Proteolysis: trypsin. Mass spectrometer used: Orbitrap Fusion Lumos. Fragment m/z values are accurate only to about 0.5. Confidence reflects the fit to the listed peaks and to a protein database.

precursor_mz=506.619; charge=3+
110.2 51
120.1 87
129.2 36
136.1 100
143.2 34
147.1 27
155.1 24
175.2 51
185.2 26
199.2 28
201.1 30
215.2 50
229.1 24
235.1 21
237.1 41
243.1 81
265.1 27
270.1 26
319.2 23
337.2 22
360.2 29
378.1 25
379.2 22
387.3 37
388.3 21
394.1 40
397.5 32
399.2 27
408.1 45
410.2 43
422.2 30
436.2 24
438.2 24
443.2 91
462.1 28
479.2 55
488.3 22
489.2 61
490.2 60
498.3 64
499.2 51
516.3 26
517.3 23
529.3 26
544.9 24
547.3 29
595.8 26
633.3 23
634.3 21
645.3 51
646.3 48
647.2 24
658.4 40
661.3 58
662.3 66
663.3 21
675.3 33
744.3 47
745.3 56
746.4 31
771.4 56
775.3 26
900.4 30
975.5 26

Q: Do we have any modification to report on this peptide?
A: No, none.

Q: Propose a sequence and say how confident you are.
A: RGVGQYLVEEVIR (almost certain, 99%)

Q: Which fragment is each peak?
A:
136.1	immonium Y
175.2	y1
270.1	y2-18
387.3	y3
498.3	b5
516.3	y4
645.3	y5
661.3	b6
744.3	y6